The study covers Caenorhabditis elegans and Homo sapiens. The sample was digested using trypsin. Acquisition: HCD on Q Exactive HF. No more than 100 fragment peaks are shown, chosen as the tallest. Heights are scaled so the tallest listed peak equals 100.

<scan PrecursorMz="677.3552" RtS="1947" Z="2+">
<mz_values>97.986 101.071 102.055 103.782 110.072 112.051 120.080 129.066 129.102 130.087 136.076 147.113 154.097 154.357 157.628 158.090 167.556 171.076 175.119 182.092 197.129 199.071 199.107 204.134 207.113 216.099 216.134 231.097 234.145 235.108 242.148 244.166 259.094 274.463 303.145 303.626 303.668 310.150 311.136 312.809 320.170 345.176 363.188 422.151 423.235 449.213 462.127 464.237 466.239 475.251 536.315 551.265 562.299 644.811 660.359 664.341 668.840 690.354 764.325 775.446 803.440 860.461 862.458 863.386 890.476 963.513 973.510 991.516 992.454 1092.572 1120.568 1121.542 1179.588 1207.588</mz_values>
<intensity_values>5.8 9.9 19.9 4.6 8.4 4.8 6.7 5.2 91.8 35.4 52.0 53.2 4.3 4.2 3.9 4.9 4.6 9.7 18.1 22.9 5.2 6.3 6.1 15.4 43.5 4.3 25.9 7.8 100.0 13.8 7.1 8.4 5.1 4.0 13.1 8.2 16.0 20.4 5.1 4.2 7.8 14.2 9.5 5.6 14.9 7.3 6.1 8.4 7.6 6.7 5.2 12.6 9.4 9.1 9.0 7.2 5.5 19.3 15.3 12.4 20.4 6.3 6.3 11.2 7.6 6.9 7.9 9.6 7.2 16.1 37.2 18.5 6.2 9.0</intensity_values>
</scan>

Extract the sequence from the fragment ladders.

With m/z 677.3552 and charge 2+, the precursor has a neutral mass of 1352.696 Da.

For the y series, read from the C-terminus and start from water plus a proton (19.018):
y1 147.113: +128.095 = K
y2 234.145: +87.032 = S
y3 363.188: +129.043 = E
y4 464.237: +101.049 = T
y5 551.265: +87.028 = S
y6 664.341: +113.076 = L/I
Last y ion to whole peptide (MH+): 689.36 = an unassigned stretch

Starting from a proton (1.007), the b series reads from the N-terminus:
b2 320.170: +319.163 = a gap that fits R + Y (order open)
b3 449.213: +129.043 = E
b4 562.299: +113.086 = L/I
b5 690.354: +128.055 = Q
b6 803.440: +113.086 = L/I
b7 890.476: +87.036 = S
b8 991.516: +101.040 = T
b9 1120.568: +129.052 = E
b10 1207.588: +87.020 = S
Remaining mass between the last b ion and MH+ - H2O: 128.10 = K

From these steps alone: <319.163>ELQLSTESK. Read L as L or I.

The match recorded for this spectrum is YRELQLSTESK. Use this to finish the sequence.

- YR: calculated 319.164, observed 319.163
Peptide mass: 1352.694 Da (calculated).

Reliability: confident, 99%
Annotation: 101.071 imm. Q, 102.055 imm. E, 129.102 y1-H2O, 130.087 y1-NH3, 136.076 imm. Y, 147.113 y1, 216.134 y2-H2O, 231.097 internal TE, 234.145 y2, 242.148 internal LQ, 303.145 b2-NH3, 320.170 b2, 345.176 y3-H2O, 363.188 y3, 449.213 b3, 464.237 y4, 551.265 y5, 562.299 b4, 664.341 y6, 668.840 prec-NH3++, 690.354 b5, 775.446 a6, 803.440 b6, 890.476 b7, 973.510 b8-H2O, 991.516 b8, 1092.572 a9, 1120.568 b9, 1207.588 b10